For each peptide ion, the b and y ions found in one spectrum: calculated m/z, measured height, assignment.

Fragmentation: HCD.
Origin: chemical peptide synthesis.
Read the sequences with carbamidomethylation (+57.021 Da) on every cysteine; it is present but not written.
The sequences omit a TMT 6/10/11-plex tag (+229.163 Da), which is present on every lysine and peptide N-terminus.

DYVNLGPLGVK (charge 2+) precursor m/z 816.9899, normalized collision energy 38
1288.783; 50 = y10 | 1257.704; 60 = b10 | 1158.636; 80 = b9 | 1125.719; 70 = y9 | 1101.614; 70 = b8
1026.651; 210 = y8 | 988.530; 20 = b7 | 912.608; 180 = y7 | 891.477; 340 = b6 | 834.456; 370 = b5
799.524; 779 = y6 | 742.502; 480 = y5 | 721.372; 899 = b4 | 645.450; 70 = y4 | 607.329; 529 = b3
532.366; 629 = y3 | 508.260; 829 = b2 | 475.344; 220 = y2 | 376.276; 999 = y1 | 371.755; 10 = y5^2
345.197; 999 = b1

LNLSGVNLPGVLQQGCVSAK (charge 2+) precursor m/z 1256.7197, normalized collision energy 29
1979.095; 30 = b17 | 1943.058; 50 = y17 | 1880.026; 10 = b16 | 1856.026; 40 = y16 | 1799.005; 20 = y15
1719.995; 20 = b15 | 1699.936; 140 = y14 | 1662.974; 50 = b14 | 1585.893; 120 = y13 | 1534.915; 70 = b13
1472.809; 939 = y12 | 1406.857; 110 = b12 | 1375.756; 50 = y11 | 1318.735; 50 = y10 | 1293.773; 180 = b11
1219.667; 240 = y9 | 1194.704; 50 = b10 | 1137.683; 20 = b9 | 1106.583; 190 = y8 | 1040.630; 999 = b8
978.524; 160 = y7 | 927.546; 490 = b7 | 850.465; 230 = y6 | 813.503; 330 = b6 | 793.444; 70 = y5
736.908; 40 = y12^2 | 714.435; 140 = b5 | 657.413; 170 = b4 | 633.413; 70 = y4 | 570.381; 280 = b3
534.345; 240 = y3 | 457.297; 130 = b2 | 447.313; 100 = y2 | 376.276; 230 = y1 | 343.254; 110 = b1

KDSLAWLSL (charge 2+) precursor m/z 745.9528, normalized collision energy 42
1159.688; 20 = b6 | 973.608; 180 = b5 | 902.571; 120 = b4 | 789.487; 70 = b3 | 702.455; 80 = b2
636.889; 30 = b7^2 | 587.428; 40 = b1 | 580.347; 190 = b6^2 | 487.308; 999 = b5^2 | 451.789; 539 = b4^2
219.134; 110 = y2 | 132.102; 50 = y1

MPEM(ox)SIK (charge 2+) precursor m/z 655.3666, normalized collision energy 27
949.523; 290 = y6 | 934.458; 20 = b6 | 852.470; 10 = y5 | 821.373; 10 = b5 | 734.341; 20 = b4
723.427; 40 = y4 | 587.306; 70 = b3 | 576.392; 60 = y3 | 489.360; 60 = y2 | 475.265; 180 = y6^2
458.263; 10 = b2 | 376.276; 200 = y1 | 362.217; 150 = y4^2 | 361.211; 999 = b1

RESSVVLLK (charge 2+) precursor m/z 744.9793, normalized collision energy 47
1113.683; 90 = b8 | 1000.599; 110 = b7 | 887.515; 180 = b6 | 800.581; 60 = y5 | 788.446; 150 = b5
701.512; 110 = y4 | 689.378; 150 = b4 | 602.444; 250 = y3 | 602.346; 70 = b3 | 515.314; 140 = b2
489.360; 440 = y2 | 444.261; 90 = b6^2 | 394.727; 100 = b5^2 | 386.271; 440 = b1 | 376.276; 999 = y1
345.193; 60 = b4^2

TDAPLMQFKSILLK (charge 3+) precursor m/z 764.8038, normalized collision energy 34
1306.886; 30 = y7 | 1133.586; 30 = b8 | 986.518; 60 = b7 | 981.597; 130 = y13^2 | 959.068; 190 = b13^2
924.083; 679 = y12^2 | 902.526; 240 = b12^2 | 888.565; 480 = y11^2 | 858.459; 90 = b6 | 845.984; 290 = b11^2
840.038; 30 = y10^2 | 802.560; 280 = y5 | 789.442; 320 = b10^2 | 783.496; 140 = y9^2 | 745.926; 569 = b9^2
727.419; 130 = b5 | 717.976; 190 = y8^2 | 715.528; 120 = y4 | 653.947; 180 = y7^2 | 614.335; 20 = b4
602.444; 340 = y3 | 580.413; 120 = y6^2 | 517.282; 370 = b3 | 489.360; 250 = y2 | 446.245; 999 = b2
376.276; 490 = y1 | 358.268; 110 = y4^2 | 331.218; 150 = b1

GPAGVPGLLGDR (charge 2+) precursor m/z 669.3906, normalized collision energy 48
1051.589; 40 = y11 | 954.537; 20 = y10 | 883.500; 30 = y9 | 878.530; 20 = b8 | 826.478; 10 = y8
765.446; 150 = b7 | 727.410; 180 = y7 | 708.424; 10 = b6 | 630.357; 30 = y6 | 611.371; 340 = b5
573.336; 30 = y5 | 512.303; 769 = b4 | 460.251; 70 = y4 | 455.282; 200 = b3 | 384.244; 50 = b2
347.167; 90 = y3 | 290.146; 40 = y2 | 287.192; 440 = b1 | 175.119; 999 = y1

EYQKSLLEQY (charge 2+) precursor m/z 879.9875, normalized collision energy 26
1449.835; 110 = b8 | 1400.762; 100 = y9 | 1320.793; 110 = b7 | 1237.699; 30 = y8 | 1207.709; 70 = b6
1109.640; 50 = y7 | 1094.625; 40 = b5 | 1007.593; 50 = b4 | 789.451; 999 = b9^2 | 752.383; 10 = y6
725.421; 939 = b8^2 | 660.900; 509 = b7^2 | 650.335; 50 = b3 | 604.358; 300 = b6^2 | 552.266; 20 = y4
547.816; 80 = b5^2 | 522.276; 50 = b2 | 439.182; 20 = y3 | 359.213; 100 = b1 | 310.140; 50 = y2
182.081; 10 = y1

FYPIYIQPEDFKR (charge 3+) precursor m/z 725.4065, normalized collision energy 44
1424.774; 20 = y9 | 1261.710; 30 = y8 | 1148.626; 20 = y7 | 1026.586; 10 = b6 | 1020.568; 150 = y6
923.515; 20 = y5 | 913.502; 90 = b5 | 794.472; 60 = y4 | 750.439; 350 = b4 | 679.445; 210 = y3
637.355; 180 = b3 | 540.302; 999 = b2 | 532.377; 30 = y2 | 510.787; 30 = y6^2 | 397.740; 30 = y4^2
377.239; 759 = b1 | 340.226; 90 = y3^2 | 175.119; 290 = y1

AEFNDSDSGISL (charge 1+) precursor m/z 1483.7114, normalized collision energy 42
1152.501; 20 = b9 | 1095.479; 30 = b8 | 1008.447; 160 = b7 | 893.420; 20 = b6 | 806.388; 290 = b5
691.361; 130 = b4 | 577.318; 160 = b3 | 430.250; 999 = b2 | 301.207; 779 = b1 | 219.134; 20 = y2

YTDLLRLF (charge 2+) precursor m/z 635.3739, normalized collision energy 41
877.514; 60 = y7 | 835.476; 190 = b5 | 776.466; 50 = y6 | 722.392; 549 = b4 | 661.440; 410 = y5
609.308; 999 = b3 | 548.355; 40 = y4 | 496.292; 130 = b6^2 | 494.281; 40 = b2 | 435.271; 60 = y3
393.234; 120 = b1 | 279.170; 50 = y2 | 166.086; 80 = y1

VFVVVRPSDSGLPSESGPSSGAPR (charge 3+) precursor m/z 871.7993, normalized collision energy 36
1684.777; 180 = y18 | 1587.724; 20 = y17 | 1500.693; 20 = y16 | 1485.863; 80 = b12 | 1385.666; 549 = y15
1372.779; 20 = b11 | 1298.634; 80 = y14 | 1241.612; 40 = y13 | 1220.140; 90 = b23^2 | 1171.613; 90 = b22^2
1143.080; 539 = y23^2 | 1136.095; 100 = b21^2 | 1128.528; 679 = y12 | 1107.584; 30 = b20^2 | 1069.545; 150 = y22^2
1064.068; 40 = b19^2 | 1031.475; 170 = y11 | 1020.011; 100 = y21^2 | 972.025; 160 = b17^2 | 970.477; 60 = y20^2
944.443; 90 = y10 | 943.515; 110 = b16^2 | 929.613; 20 = b6 | 920.943; 40 = y19^2 | 899.999; 210 = b15^2
842.892; 20 = y18^2 | 835.477; 80 = b14^2 | 815.401; 370 = y9 | 791.961; 40 = b13^2 | 773.512; 170 = b5
743.435; 380 = b12^2 | 728.369; 160 = y8 | 686.893; 150 = b11^2 | 674.444; 280 = b4 | 671.347; 120 = y7
658.382; 60 = b10^2 | 614.866; 999 = b9^2 | 575.375; 230 = b3 | 574.294; 20 = y6 | 564.768; 150 = y12^2
557.353; 20 = b8^2 | 487.262; 60 = y5 | 476.307; 200 = b2 | 465.310; 270 = b6^2 | 400.230; 70 = y4
343.209; 30 = y3 | 336.177; 20 = y7^2 | 329.239; 410 = b1 | 272.172; 130 = y2 | 175.119; 100 = y1

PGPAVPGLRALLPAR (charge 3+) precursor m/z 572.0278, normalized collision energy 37
1063.673; 139 = y10 | 918.561; 55 = b8 | 805.477; 139 = b7 | 770.482; 999 = b14^2 | 734.964; 250 = b13^2
694.430; 416 = y14^2 | 686.437; 971 = b12^2 | 665.919; 361 = y13^2 | 651.403; 833 = b5 | 640.414; 444 = y6
629.895; 444 = b11^2 | 581.875; 55 = y11^2 | 573.353; 111 = b10^2 | 569.377; 194 = y5 | 552.334; 888 = b4
537.835; 250 = b9^2 | 532.340; 194 = y10^2 | 456.293; 139 = y4 | 384.244; 250 = b2 | 343.209; 194 = y3
175.119; 916 = y1